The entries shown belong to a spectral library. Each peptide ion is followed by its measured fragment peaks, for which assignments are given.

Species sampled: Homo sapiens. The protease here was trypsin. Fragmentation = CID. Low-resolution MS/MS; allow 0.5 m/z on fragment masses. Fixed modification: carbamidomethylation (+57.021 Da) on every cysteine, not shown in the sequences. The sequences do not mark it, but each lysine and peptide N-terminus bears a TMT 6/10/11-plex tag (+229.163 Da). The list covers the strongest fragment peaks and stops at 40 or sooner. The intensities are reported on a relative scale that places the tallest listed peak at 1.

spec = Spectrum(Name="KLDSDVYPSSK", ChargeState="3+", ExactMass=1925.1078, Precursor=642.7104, mz_values=[324.4, 408.4, 415.3, 416.3, 460.5, 463.4, 485.4, 509.5, 510.5, 550.4, 559.1, 559.9, 608.5, 616.9, 621.1, 622.1, 625.4, 626.5, 627.4, 630.9, 634.1, 635.1, 637.0, 647.3, 648.4, 717.2, 750.3, 776.3, 785.3, 810.5, 811.6, 884.8, 885.7, 886.7, 887.6, 909.5, 910.5, 1111.6, 1112.6, 1116.7], intensity_values=[0.09, 0.37, 0.17, 0.11, 0.06, 0.08, 0.13, 1.00, 0.12, 0.14, 0.73, 0.13, 0.07, 0.12, 0.06, 0.06, 0.15, 0.29, 0.07, 0.12, 0.15, 0.13, 0.07, 0.11, 0.09, 0.06, 0.05, 0.06, 0.20, 0.10, 0.06, 0.08, 0.17, 0.18, 0.07, 0.14, 0.08, 0.09, 0.07, 0.05], ann=["y4^2+", "b3^2+", "", "", "", "y2", "", "b5^2+", "", "y3", "b6^2+", "", "", "", "", "", "", "", "", "", "", "", "parent-H2O^3+", "y4", "", "", "", "", "", "y5", "y5 isotope", "", "", "", "", "y6", "y6 isotope", "y8", "y8 isotope", "b6"])
Match confidence: 99%

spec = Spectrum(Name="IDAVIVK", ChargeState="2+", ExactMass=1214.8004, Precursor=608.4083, mz_values=[230.2, 343.4, 376.4, 458.3, 459.3, 475.4, 476.4, 529.4, 541.8, 543.0, 581.5, 586.8, 587.6, 588.4, 589.3, 590.2, 591.2, 591.9, 593.9, 595.8, 598.6, 599.5, 600.3, 614.3, 628.4, 687.6, 741.5, 742.5, 758.6, 759.6, 840.5, 873.5, 949.6, 950.6, 951.5, 1058.7, 1059.7, 1060.8, 1061.7, 1082.7], intensity_values=[0.35, 0.19, 0.55, 1.00, 0.21, 0.52, 0.20, 0.45, 0.78, 0.18, 0.23, 0.19, 0.21, 0.53, 0.20, 0.39, 0.40, 0.23, 0.27, 0.31, 0.18, 0.49, 0.19, 0.21, 0.46, 0.24, 0.44, 0.22, 0.95, 0.23, 0.22, 0.56, 0.28, 0.37, 0.26, 0.41, 0.41, 0.21, 0.23, 0.23], ann=["", "b1", "y1", "b2", "b2 isotope", "y2", "y2 isotope", "b3", "", "", "", "", "", "y3", "y3 isotope", "", "", "", "", "", "", "parent-H2O^2+", "", "", "b4", "y4", "b5", "b5 isotope", "y5", "y5 isotope", "b6", "y6", "", "", "", "", "", "", "", ""])
Match confidence: 99%